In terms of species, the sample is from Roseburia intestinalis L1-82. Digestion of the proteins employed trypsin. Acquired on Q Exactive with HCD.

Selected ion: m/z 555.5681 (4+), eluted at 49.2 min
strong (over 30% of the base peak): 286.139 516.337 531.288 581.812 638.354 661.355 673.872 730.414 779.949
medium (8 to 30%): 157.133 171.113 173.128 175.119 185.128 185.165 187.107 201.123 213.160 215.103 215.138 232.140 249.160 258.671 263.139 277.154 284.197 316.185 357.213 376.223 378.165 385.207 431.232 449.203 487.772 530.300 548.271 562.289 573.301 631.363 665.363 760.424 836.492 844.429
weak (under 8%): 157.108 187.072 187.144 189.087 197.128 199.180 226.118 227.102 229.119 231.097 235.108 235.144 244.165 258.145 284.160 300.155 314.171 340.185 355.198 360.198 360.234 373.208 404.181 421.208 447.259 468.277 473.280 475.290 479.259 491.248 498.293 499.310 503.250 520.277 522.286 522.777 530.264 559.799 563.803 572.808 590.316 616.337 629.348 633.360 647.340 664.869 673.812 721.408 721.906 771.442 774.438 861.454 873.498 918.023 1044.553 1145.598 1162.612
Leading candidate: VADVYIVIAITSITEDKRGR
P(correct): 99%
Calculated monoisotopic mass: 2218.2321 Da | Mass error: +5.0 ppm | Intensity explained: 89% | Bonds covered: 16 of 19 | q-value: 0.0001 | Source protein: Acyl-CoA dehydrogenase, C-terminal domain protein (bcd, C7G575) | Precursor neutral mass: 2218.243 Da | Residues the ladder does not order: V1-A2, T14-E15, K17-R18
Marked peaks: 673.872 (y12++), 581.812 (y10++), 638.354 (y11++), 730.414 (y13++), 286.139 (b3), 531.288 (y9++), 516.337 (y4), 661.355 (b6), 779.949 (y14++), 258.671 (y4++), 548.271 (b5), 157.133 (int IA-CO), 449.203 (int ADVY), 185.165 (int IV-CO), 760.424 (b7), 385.207 (b4), 171.113 (b2), 376.223 (int VYI), 249.160 (int YI-CO), 263.139 (int VY), 187.107 (int DV-CO), 185.128 (int IA), 175.119 (y1), 277.154 (int YI), 213.160 (int IV), 173.128 (int SI-CO), 836.492 (y15++), 215.103 (int DV), 378.165 (int DVY), 357.213 (a4), 487.772 (y8++), 844.429 (y7-NH3), 201.123 (int SI), 431.232 (y7++), 631.363 (y5), 284.197 (int VIA), 665.363 (y12-NH3++), 232.140 (y2), 316.185 (y5++), 215.138 (int IT), 573.301 (y10-NH3++), 629.348 (y11-H2O++), 918.023 (y16++), 491.248 (int DVYI), 475.290 (int VYIV), 633.360 (a6), 499.310 (y4-NH3), 235.144 (int VY-CO), 664.869 (y12-H2O++), 187.144 (int IT-CO), 197.128 (int IT-H2O), 189.087 (int TS), 572.808 (y10-H2O++), 1145.598 (y10-NH3), 721.906 (y13-NH3++), 522.777 (y9-NH3++), 187.072 (int AD), 520.277 (a5), 522.286 (y9-H2O++), 231.097 (int TE), 861.454 (y7), 721.408 (y13-H2O++), 771.442 (y14-NH3++), 373.208 (int AITS), 530.264 (b5-H2O), 258.145 (a3), 479.259 (y8-NH3++), 1162.612 (y10), 157.108 (y1-H2O)